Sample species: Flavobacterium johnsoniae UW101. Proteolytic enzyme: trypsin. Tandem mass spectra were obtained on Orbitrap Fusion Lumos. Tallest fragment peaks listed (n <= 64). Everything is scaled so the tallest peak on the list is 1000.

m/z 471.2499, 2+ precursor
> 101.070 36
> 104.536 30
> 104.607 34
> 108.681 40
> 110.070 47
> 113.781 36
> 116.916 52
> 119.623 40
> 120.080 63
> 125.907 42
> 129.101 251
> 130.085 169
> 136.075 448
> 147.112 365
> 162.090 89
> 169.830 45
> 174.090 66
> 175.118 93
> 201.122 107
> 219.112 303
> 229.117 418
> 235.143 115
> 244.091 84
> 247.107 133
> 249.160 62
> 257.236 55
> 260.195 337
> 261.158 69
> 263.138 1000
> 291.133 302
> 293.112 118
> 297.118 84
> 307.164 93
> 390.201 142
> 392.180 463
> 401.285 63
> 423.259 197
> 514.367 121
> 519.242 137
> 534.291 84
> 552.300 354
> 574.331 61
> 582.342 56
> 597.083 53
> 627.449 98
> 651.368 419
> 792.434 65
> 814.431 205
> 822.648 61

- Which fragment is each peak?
    147.11 y1 +K
  260.20 y2 +I
  423.26 y3 +Y
  552.30 y4 +E
  651.37 y5 +V
  814.43 y6 +Y
  291.13 b2 +[+26.0157]-TY
  390.20 b3 +V
  519.24 b4 +E
  129.10 y1-H2O
  130.09 y1-NH3
  534.29 y4-H2O
  263.14 a2
  201.12 internal VE-CO
  229.12 internal VE
  293.11 internal EY
  392.18 internal YVE
  136.08 Imm-Y

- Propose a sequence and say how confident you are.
  [+26.0157]-TYVEYIK
Probability: 90%
Alternative assignments: -

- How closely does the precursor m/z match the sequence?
  Expected m/z 471.2526; deviation -5.7 ppm.